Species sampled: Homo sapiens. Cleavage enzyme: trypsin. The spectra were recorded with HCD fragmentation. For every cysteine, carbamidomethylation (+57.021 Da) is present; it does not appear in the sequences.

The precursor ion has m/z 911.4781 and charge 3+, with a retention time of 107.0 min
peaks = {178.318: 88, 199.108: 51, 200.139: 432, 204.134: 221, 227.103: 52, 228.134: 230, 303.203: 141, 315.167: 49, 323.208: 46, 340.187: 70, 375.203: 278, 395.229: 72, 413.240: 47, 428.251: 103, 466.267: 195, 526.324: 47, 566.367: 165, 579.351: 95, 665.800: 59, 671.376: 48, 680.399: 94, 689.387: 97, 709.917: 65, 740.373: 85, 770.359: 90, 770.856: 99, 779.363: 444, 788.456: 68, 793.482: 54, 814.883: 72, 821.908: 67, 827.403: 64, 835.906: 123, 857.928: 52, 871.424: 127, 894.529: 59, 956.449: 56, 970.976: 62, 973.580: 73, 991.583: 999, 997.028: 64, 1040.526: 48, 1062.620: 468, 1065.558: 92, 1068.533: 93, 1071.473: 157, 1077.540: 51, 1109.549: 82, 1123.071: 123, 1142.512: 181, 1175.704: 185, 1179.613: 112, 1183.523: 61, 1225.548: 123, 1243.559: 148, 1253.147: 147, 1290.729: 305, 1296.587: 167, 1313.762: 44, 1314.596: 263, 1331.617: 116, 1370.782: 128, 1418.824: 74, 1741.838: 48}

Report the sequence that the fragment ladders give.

The precursor ion at m/z 911.4781 carries charge 3+, so its neutral mass is 2731.412 Da.

Reading from the C-terminal end, the y series starts at water plus a proton (19.018):
y2 204.134: +185.116 = a gap that could be G + K
y3 303.203: +99.069 = V
y4 466.267: +163.064 = Y
y5 579.351: +113.084 = L/I
y6 680.399: +101.048 = T
y7 793.482: +113.083 = L/I
y8 894.529: +101.047 = T
y9 991.583: +97.054 = P
y10 1062.620: +71.037 = A
y11 1175.704: +113.084 = L/I
y12 1290.729: +115.025 = D
y13 1418.824: +128.095 = K
Step from the last y ion to MH+: 1313.60 = an unread stretch

The b ions, taken from the N-terminus, build up from a proton (1.007):
b2 228.134: +227.127 = a gap that could be A + R, or L/I + N, or Q + V
b3 375.203: +147.069 = F
b(n) 740.373: +365.170 = an unread stretch
b(n) 827.403: +87.030 = S
b(n) 956.449: +129.046 = E
b(n) 1071.473: +115.024 = maybe D
b(n) 1142.512: +71.039 = A
b(n) 1243.559: +101.047 = T
b(n) 1314.596: +71.037 = A
b(n) 1741.838: +427.242 = an unread stretch

These steps get as far as <227.127>F<365.170>SE<115.024>ATAKDLAPTLTLYV<185.116>, leaving the gaps open. L stands for leucine or isoleucine, which have the same mass.

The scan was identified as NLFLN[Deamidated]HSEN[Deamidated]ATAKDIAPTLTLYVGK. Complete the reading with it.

Gap 227.127 -> NL (227.127)
Gap 365.170 -> LN[Deamidated]H (365.170)
Gap 115.024 -> N[Deamidated] (115.027)
Gap 185.116 -> GK (185.116)
Total: 2731.407 Da calculated, 2731.412 Da from the precursor.

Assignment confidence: almost certain
Matched peaks: 204.134 [y2] | 303.203 [y3] | 466.267 [y4] | 579.351 [y5] | 680.399 [y6] | 793.482 [y7] | 894.529 [y8] | 991.583 [y9] | 1062.620 [y10] | 1175.704 [y11] | 1290.729 [y12] | 1418.824 [y13] | 709.917 [y13^2] | 997.028 [y19^2] | 1065.558 [y20^2] | 1123.071 [y21^2] | 1179.613 [y22^2] | 1253.147 [y23^2] | 228.134 [b2] | 375.203 [b3] | 740.373 [b6] | 827.403 [b7] | 956.449 [b8] | 1071.473 [b9] | 1142.512 [b10] | 1243.559 [b11] | 1314.596 [b12] | 779.363 [b14^2] | 835.906 [b15^2] | 1741.838 [b16] | 871.424 [b16^2] | 1077.540 [b20^2] | 973.580 [y9-18] | 1225.548 [b11-18] | 1296.587 [b12-18] | 770.359 [b14-18^2] | 770.856 [b14-17^2] | 1068.533 [b20-18^2] | 200.139 [a2] | 199.108 [internal PT] | 315.167 [internal AKD] | 413.240 [internal PTLT] | 428.251 [internal AKDI] | 526.324 [internal PTLTL] | 689.387 [internal PTLTLY]